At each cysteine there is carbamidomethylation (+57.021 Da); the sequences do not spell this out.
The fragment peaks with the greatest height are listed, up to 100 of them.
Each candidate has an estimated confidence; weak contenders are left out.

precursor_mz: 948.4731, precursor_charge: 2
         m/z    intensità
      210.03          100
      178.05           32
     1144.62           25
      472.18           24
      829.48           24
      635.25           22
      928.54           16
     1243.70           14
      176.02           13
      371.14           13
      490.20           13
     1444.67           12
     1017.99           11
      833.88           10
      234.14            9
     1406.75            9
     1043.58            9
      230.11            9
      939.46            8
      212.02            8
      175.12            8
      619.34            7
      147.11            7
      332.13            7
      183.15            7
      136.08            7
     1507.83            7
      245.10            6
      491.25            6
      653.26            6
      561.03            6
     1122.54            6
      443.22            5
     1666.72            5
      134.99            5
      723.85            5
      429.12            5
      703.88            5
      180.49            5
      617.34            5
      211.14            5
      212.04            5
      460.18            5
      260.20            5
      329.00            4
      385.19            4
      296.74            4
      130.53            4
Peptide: [Acetyl]-AMSGTYVTDVPLKGSAEK
Confidence in the match: high, 99%
Elemental formula: C82H134N20O29S
Calculated mass: 1894.9346 Da
Explained intensity: 45%
Bonds covered: 11 of 17
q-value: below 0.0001
From protein: (thale cress) hypothetical protein (At1g14960, A0A178WI56)
Residues: 2-19
Residues whose order the peaks leave open: A1-M2, G4-T5, P11-L12, G14-E17
Identified fragments: 1144.62 -> y11, 472.18 -> b5-H2O, 829.48 -> y8, 635.25 -> b6-H2O, 928.54 -> y9, 1243.70 -> y12, 371.14 -> b4-H2O, 490.20 -> b5, 1406.75 -> y13, 1043.58 -> y10, 939.46 -> prec-H2O^2, 619.34 -> y6, 147.11 -> y1, 332.13 -> b3, 183.15 -> PL-CO internal, 136.08 -> imm(Y), 245.10 -> b2, 491.25 -> y5, 653.26 -> b6, 703.88 -> y13^2, 211.14 -> PL internal

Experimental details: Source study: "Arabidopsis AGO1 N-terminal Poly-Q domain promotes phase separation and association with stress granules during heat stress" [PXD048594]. Source species: Arabidopsis thaliana. Recorded for this sample: material: seedlings, GFP immunoprecipitate. Digestion enzyme: trypsin. Analysis was carried out on Q Exactive Plus.